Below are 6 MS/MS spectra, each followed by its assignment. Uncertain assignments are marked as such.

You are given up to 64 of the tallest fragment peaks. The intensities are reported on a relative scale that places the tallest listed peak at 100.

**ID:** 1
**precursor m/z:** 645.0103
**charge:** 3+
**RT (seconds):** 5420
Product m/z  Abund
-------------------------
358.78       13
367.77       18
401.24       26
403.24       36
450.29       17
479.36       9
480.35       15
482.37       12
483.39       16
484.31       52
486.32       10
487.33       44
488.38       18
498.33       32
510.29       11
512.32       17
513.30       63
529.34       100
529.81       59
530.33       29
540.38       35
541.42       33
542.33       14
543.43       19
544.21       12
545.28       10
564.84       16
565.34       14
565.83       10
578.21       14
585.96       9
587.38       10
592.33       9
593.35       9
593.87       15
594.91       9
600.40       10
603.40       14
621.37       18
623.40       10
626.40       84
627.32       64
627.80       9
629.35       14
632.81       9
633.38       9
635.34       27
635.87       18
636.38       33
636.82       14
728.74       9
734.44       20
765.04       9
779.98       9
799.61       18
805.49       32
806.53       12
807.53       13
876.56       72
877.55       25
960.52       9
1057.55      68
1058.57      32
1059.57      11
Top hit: [iTRAQ8plex]-GASTLAAPN[Deamidated]GHYILSR
Match probability: 0.50
Other possibilities: none of these, probability 0.50
Ion assignments: y4 488.38, y8 960.52, y9 1057.55, y9 2+ 529.34, y11 2+ 600.40, b4 621.37, b5 734.44, b6 805.49, b7 876.56, b8 2+ 487.33, b13 2+ 779.98, b4-H2O 603.40, a4 593.35, b6 13C 806.53, b7 13C 877.55, y9 13C 1058.57

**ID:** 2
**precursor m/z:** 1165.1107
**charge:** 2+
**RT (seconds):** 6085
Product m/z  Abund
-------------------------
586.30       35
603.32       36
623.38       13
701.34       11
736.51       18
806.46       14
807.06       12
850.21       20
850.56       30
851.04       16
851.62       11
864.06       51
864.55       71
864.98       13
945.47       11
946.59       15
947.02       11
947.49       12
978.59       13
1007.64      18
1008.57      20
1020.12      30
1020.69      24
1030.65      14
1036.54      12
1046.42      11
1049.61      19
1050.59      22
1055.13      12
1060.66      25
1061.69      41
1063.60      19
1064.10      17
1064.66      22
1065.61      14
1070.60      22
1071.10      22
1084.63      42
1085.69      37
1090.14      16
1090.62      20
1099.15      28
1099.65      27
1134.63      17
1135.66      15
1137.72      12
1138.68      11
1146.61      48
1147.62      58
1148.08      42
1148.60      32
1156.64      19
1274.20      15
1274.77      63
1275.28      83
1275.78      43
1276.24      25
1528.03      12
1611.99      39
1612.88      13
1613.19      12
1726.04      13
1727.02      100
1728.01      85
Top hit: [iTRAQ8plex]-NGFIQSLK[iTRAQ8plex]DDPSQSAN
Match probability: 0.99
Other possibilities: n/a
Explained intensity: 34%; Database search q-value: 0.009; Source protein: Immunoglobulin G-binding protein A (spa, P38507)
Ion assignments: y6 603.32, b3 623.38, b4 736.51, b5 864.55, b7 1064.66, b9 1611.99, b10 1727.02, b10 2+ 864.06, b13 2+ 1020.12, b14 2+ 1063.60, b15 2+ 1099.15, y6-NH3 586.30, y7-NH3 701.34, b7 13C 1065.61, b9 13C 1612.88, b10 13C 1728.01

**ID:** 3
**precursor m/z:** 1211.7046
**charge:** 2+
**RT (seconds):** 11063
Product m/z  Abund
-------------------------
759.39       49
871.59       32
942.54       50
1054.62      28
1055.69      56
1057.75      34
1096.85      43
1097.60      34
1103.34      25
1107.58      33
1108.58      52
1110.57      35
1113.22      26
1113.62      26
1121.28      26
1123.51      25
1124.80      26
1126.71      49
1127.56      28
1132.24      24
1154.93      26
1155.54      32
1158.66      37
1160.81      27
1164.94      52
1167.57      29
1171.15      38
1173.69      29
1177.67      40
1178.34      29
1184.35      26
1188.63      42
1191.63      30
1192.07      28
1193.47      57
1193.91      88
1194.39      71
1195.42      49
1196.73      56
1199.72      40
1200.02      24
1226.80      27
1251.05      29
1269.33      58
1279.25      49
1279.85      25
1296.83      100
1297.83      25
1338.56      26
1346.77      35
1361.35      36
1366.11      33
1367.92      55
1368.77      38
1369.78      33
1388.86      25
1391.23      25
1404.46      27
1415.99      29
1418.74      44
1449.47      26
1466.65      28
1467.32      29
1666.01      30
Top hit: [iTRAQ8plex]-NPEILAIAPVLLDALTDPSR
Match probability: 0.60
Other possibilities: none of these, probability 0.40
Ion assignments: y7 759.39, y11 1199.72, y12 1296.83, y13 1367.92, b5 871.59, b6 942.54, b7 1055.69, b8 1126.71, b8 13C 1127.56, y12 13C 1297.83, y13 13C 1368.77

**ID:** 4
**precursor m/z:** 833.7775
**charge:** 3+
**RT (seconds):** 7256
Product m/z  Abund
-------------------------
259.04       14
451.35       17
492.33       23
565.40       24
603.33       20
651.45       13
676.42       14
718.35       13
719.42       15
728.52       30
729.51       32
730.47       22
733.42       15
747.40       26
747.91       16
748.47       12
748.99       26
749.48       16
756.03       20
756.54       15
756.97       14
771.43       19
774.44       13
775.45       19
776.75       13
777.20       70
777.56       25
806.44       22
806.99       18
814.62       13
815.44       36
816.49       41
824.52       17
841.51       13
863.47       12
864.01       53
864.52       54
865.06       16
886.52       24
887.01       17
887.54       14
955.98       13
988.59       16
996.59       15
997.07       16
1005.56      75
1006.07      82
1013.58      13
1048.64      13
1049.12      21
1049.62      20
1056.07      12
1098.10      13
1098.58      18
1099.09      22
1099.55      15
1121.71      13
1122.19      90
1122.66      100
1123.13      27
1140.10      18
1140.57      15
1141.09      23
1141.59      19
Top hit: [iTRAQ8plex]-TTPAVLDSDGSYFLYNK[iTRAQ8plex]
Match probability: 0.90
Other possibilities: n/a
Explained intensity: 15%
Ion assignments: y1 451.35, y2 565.40, y3 728.52, y4 841.51, y5 988.59, y10 2+ 749.48, y11 2+ 806.99, y12 2+ 863.47, y15 2+ 997.07, b5 774.44, b14 2+ 886.52, y4-NH3 824.52, b12 2+ or b5-H2O 756.54

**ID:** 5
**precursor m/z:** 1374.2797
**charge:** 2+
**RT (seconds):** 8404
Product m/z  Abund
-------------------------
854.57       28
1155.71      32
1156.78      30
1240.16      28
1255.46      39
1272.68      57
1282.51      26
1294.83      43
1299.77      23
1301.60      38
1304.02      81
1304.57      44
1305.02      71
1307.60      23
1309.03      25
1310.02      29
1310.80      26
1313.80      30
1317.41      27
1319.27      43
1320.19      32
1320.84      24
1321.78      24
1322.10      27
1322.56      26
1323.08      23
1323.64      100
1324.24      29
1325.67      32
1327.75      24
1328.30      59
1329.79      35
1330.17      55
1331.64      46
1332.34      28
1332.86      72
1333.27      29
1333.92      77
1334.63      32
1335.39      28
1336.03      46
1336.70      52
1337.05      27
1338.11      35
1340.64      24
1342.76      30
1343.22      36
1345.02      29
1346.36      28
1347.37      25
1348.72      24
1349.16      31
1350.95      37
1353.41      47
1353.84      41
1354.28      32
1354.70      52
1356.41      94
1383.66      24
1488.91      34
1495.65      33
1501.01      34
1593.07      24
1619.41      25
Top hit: no reliable match

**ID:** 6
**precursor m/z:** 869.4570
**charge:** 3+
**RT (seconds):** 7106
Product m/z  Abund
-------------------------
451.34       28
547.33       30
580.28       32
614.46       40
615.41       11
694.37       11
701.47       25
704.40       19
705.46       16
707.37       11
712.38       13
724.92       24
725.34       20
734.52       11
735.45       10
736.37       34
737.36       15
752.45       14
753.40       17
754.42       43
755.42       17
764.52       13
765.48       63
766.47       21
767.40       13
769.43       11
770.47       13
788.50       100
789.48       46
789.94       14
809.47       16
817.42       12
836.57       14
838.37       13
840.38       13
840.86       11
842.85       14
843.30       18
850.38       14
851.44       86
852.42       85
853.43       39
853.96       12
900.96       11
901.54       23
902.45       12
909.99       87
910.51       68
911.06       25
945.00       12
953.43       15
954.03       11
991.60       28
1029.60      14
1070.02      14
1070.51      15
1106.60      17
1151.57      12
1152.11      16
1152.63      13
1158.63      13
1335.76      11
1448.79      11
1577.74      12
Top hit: [iTRAQ8plex]-ELTTEIDNN[Deamidated]IEQISSYK[iTRAQ8plex]
Match probability: 0.55
Other possibilities: [iTRAQ8plex]-ELTTEIDN[Deamidated]NIEQISSYK[iTRAQ8plex], probability 0.45
These differ only in where the modification sits.
Source protein: Keratin, type I cytoskeletal 10 (KRT10, P13645)
Ion assignments (top candidate): y1 451.34, y2 614.46, y3 701.47, y4 788.50, y5 901.54, y6 1029.60, y7 1158.63, y9 2+ 694.37, b2 547.33, b6 991.60, b7 1106.60, b9 1335.76, b10 1448.79, b10 2+ 724.92, b11 1577.74, b13 2+ 909.99, b14 2+ 953.43, y4-H2O 770.47, b13-H2O 2+ 900.96, y2 13C 615.41, y5 13C 902.45

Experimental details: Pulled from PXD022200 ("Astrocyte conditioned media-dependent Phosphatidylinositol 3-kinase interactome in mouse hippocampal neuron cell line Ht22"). Sampled organism(s): Mus musculus. The proteins were cleaved with trypsin. Acquisition details: instrument Orbitrap Fusion, fragmentation CID. Low-resolution MS/MS; allow 0.5 m/z on fragment masses.